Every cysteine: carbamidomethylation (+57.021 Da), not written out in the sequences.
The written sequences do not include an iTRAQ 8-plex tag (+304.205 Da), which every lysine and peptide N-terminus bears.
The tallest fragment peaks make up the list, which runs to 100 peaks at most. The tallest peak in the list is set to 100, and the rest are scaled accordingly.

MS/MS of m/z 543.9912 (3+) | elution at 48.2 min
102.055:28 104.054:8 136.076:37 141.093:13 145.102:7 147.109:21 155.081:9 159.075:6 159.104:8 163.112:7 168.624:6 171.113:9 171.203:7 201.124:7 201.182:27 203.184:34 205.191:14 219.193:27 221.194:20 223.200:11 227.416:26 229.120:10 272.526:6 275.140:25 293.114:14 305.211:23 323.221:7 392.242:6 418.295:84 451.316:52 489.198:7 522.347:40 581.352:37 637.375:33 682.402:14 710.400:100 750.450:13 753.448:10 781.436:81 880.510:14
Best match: LYEAVIDAK (0.99)
Error: -5.0 ppm
Intensity explained: 64%
Backbone bonds with an ion: 8 of 8
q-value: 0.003
Order not fixed by the main ion series: none
Fragment matches: y1 at 451.316, y2 at 522.347, y3 at 637.375, y4 at 750.450, b1 at 418.295, b2 at 581.352, b3 at 710.400, b4 at 781.436, b5 at 880.510, a3 at 682.402, internal-AV at 171.113, internal-YE at 293.114, immonium E at 102.055, immonium Y at 136.076, whole tag at 305.211

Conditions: Taxonomy: Capra hircus. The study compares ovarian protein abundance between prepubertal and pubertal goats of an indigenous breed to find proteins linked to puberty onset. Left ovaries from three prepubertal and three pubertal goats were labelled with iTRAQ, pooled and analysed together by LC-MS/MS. Proteins were subjected to digestion with trypsin. What were the spectra measured on? Q Exactive HF.